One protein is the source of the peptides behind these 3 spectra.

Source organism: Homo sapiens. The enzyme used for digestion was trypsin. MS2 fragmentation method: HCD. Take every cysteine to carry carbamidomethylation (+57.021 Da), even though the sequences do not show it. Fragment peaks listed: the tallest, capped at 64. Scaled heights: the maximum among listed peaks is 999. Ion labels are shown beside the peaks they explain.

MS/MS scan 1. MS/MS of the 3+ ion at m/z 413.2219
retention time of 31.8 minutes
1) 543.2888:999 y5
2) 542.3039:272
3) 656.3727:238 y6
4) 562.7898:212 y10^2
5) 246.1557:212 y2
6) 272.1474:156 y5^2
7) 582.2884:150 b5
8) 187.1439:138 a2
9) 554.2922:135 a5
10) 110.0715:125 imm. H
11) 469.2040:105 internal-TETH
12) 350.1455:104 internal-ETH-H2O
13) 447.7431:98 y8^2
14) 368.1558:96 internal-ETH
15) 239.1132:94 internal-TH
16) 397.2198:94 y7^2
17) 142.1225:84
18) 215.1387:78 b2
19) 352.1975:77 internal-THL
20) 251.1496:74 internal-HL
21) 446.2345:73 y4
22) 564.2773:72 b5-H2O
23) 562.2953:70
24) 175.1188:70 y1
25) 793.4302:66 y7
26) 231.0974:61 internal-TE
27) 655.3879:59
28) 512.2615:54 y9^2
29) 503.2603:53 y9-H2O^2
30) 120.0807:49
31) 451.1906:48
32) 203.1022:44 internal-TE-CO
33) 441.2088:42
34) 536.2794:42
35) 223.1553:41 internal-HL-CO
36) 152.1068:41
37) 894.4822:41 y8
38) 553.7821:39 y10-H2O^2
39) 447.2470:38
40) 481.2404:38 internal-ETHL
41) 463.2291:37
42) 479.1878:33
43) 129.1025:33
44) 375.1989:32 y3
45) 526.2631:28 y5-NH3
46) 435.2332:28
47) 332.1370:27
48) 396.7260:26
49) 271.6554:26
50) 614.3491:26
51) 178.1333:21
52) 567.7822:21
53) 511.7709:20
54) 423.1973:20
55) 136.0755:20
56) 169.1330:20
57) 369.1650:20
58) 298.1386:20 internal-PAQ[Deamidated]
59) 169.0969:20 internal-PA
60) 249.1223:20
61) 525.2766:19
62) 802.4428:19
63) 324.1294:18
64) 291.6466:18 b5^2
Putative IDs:
1. LTETHLPAQ[Deamidated]AR [0.99]

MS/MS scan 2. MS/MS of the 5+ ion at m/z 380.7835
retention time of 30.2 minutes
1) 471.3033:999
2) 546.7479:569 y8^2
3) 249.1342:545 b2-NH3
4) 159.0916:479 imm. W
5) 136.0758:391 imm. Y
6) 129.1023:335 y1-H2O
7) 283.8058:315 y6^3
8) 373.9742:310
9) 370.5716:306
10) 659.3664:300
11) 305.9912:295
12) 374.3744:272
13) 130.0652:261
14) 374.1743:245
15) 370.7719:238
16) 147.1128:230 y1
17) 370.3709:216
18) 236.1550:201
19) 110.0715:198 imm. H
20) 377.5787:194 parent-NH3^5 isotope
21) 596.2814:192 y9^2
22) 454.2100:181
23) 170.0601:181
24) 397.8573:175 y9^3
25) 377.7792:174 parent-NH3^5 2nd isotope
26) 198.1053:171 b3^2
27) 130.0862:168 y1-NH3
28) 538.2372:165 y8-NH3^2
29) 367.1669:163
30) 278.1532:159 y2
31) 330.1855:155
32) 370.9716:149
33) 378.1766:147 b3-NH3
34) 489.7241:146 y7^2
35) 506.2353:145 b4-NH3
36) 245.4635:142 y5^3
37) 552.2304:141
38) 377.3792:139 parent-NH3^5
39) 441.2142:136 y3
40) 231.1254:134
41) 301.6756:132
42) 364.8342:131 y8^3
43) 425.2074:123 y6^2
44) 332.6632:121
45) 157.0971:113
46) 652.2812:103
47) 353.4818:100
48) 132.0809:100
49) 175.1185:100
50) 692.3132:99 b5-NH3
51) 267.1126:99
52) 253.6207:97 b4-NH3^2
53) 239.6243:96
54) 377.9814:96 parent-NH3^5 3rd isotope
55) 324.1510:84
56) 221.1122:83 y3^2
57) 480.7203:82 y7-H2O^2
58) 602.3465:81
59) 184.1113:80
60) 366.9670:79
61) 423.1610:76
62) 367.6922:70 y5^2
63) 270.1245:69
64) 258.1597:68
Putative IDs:
1. KHEQWVNEDRHYMK [0.99]

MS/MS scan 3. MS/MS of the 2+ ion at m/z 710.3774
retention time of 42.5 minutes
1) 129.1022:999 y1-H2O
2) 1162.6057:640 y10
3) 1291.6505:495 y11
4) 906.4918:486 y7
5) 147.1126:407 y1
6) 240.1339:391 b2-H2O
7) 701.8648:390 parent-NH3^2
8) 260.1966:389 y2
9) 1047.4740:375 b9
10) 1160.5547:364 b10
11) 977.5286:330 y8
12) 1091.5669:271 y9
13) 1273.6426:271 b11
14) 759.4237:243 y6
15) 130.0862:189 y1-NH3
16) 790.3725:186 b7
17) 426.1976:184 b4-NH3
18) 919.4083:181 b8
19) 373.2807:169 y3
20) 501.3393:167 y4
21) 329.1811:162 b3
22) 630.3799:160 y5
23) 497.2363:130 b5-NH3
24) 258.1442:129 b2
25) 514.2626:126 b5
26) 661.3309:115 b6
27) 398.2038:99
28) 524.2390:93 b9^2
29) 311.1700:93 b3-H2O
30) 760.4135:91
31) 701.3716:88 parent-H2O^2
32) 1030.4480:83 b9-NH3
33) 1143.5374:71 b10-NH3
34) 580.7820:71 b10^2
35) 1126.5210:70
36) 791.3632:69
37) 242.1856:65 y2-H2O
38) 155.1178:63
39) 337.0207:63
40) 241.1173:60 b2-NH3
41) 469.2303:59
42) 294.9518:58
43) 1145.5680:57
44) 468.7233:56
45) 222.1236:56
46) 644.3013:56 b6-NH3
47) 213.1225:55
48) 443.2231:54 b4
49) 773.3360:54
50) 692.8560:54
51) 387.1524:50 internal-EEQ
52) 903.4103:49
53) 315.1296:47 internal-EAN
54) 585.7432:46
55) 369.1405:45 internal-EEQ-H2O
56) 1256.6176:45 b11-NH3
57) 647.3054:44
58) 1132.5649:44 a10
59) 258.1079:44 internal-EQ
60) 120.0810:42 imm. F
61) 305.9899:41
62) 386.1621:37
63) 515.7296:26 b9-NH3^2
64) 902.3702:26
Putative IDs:
1. KEANAFEEQLLK [0.99]

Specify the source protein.
Mitotic checkpoint serine/threonine-protein kinase BUB1 (BUB1, O43683).

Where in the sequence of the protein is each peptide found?
LTETHLPAQAR (147-157), KHEQWVNEDRHYMK (264-277), KEANAFEEQLLK (279-290).

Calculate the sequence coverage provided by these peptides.
Coverage 3% (37/1085 residues).